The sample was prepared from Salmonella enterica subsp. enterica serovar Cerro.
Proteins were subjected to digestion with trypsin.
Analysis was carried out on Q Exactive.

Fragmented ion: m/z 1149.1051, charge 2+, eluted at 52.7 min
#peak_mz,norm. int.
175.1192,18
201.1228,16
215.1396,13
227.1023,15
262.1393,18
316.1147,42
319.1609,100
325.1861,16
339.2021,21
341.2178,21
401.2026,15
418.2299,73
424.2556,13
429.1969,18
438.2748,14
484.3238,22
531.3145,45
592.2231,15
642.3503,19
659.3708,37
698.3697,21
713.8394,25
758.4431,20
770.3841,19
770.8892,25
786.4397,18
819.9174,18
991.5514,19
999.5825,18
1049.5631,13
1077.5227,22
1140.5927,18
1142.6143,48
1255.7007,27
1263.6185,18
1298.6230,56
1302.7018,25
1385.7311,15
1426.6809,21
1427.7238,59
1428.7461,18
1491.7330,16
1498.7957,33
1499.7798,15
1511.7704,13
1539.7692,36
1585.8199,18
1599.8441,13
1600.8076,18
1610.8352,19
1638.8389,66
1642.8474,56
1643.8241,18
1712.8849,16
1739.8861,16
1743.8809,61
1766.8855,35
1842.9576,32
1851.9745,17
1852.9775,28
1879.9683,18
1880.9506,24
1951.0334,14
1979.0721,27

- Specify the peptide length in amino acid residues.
  20 amino acid residues.

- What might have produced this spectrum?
  AEDLLEQDRIDQLVQLVGDK (prob. 0.99)

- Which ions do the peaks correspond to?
  319.16 -> y3 | 418.23 -> y4 | 1638.84 -> b14 | 1298.62 -> b11 | 531.31 -> y5 | 316.11 -> b3 | 659.37 -> y6 | 1539.77 -> b13 | 1766.89 -> b15 | 1498.80 -> y13 | 1852.98 -> y16-NH3 isotope | 1979.07 -> b17 | 770.89 -> b13 2+ isotope | 713.84 -> b12 2+ | 1426.68 -> b12 | 341.22 -> int. QLV | 758.44 -> y7 | 1610.84 -> a14 | 770.38 -> b13 2+ | 991.55 -> y17 2+ | 642.35 -> y6-NH3 | 1140.59 -> precursor-NH3 2+ | 429.20 -> b4 | 819.92 -> b14 2+ | 999.58 -> y9 | 1879.97 -> b16 | 262.14 -> y2 | 1851.97 -> y16-NH3 | 401.20 -> y4-NH3 | 1511.77 -> a13

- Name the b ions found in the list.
  b3, b4, b11, b12, b13, b14, b15, b16 and b17.